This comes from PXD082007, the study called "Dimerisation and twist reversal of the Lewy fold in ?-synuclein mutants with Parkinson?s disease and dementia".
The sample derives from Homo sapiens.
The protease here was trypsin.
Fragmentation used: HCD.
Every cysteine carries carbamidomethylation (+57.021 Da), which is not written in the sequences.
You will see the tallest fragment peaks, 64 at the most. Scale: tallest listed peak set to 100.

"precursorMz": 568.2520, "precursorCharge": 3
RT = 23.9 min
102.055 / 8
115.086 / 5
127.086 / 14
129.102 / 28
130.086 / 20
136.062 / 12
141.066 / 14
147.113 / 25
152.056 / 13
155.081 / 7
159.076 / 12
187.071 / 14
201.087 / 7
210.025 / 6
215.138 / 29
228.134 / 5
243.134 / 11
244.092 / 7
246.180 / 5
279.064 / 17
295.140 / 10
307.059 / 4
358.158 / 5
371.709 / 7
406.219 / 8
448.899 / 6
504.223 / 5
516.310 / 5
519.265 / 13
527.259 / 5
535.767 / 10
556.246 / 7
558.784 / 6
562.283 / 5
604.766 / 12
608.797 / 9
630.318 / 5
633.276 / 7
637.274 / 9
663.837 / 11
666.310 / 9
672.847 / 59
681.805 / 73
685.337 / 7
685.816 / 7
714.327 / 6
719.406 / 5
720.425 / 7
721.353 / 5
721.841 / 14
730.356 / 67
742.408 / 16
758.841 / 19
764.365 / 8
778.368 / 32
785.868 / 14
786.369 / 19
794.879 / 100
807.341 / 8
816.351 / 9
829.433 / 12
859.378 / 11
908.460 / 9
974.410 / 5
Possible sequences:
  ADGPPGPHDGGDRPSAEA	0.99
Molecular formula: C69H103N23O28 | Monoisotopic mass: 1701.7343 Da | Bonds covered: 11 of 17 | From protein: TBC1 domain family member 10B (TBC1D10B, Q4KMP7) | Location: 785-802 | Protein's organism: Homo sapiens | Neutral mass: 1701.734 Da | Order not shown by the fragments: G10-D12, R13-E17
Peak annotations: 102.055 [immonium E]; 159.076 [a2+]; 187.071 [b2+]; 201.087 [y2-H2O+]; 244.092 [b3+]; 556.246 [y11++]; 604.766 [y12++]; 630.318 [y6+]; 633.276 [y13++]; 681.805 [y14++]; 758.841 [y16++]; 807.341 [b17++]; 816.351 [y17++]; 859.378 [y9+]; 974.410 [y10+]